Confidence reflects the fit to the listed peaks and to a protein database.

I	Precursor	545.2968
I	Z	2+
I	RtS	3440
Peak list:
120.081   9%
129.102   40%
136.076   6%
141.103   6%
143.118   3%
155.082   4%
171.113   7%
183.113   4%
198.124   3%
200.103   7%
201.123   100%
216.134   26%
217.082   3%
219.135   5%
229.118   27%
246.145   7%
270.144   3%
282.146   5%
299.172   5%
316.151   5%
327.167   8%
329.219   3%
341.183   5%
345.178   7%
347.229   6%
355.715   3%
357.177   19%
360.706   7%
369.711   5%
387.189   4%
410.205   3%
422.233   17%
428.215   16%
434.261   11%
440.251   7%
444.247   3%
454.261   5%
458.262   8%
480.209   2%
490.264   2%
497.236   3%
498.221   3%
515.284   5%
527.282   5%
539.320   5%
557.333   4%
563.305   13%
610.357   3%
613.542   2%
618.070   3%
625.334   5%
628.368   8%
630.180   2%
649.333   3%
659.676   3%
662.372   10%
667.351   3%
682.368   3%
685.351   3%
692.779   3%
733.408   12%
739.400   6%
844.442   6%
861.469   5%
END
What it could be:
1) DIQAVESKLS (0.90)
Modified residues: none; Elemental formula: C46H80N12O18; Share of listed intensity explained: 65%; Bonds covered: 7 of 9; Measured neutral mass: 1088.579 Da; Order not fixed by the main ion series: D1-I2, L9-S10
Matched peaks: 201.123 = a2, 229.118 = b2, 216.134 = internal SK, 357.177 = b3, 422.233 = y8-H2O++, 428.215 = b4, 563.305 = y5, 733.408 = y7, 434.261 = y4, 662.372 = y6, 327.167 = internal ESK-H2O, 458.262 = internal ESKL, 200.103 = internal QA, 171.113 = internal AV, 345.178 = internal ESK, 844.442 = y8-NH3, 347.229 = y3, 299.172 = internal QAV, 527.282 = b5, 861.469 = y8, 316.151 = internal VES, 219.135 = y2, 387.189 = internal AVES, 143.118 = internal AV-CO, 444.247 = internal VESK, 329.219 = y3-H2O, 217.082 = internal ES, 410.205 = b4-H2O, 198.124 = internal SK-H2O

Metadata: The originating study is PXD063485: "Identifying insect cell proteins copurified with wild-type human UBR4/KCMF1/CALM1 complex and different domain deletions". Organism(s): Trichoplusia ni. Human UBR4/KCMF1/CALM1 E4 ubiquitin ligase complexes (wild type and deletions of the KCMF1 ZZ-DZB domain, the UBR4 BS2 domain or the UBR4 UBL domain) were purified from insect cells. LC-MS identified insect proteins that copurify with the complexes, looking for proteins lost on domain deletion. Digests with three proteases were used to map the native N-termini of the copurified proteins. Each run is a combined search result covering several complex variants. Conditions of this sample: strain: High Five cells; material: purified recombinant human UBR4/KCMF1/CALM1 complex with copurified insect proteins; extract: HisTrap affinity and size-exclusion purification. Cleavage enzyme: Asp-N. Spectra from Orbitrap Exploris 480, fragmentation method HCD.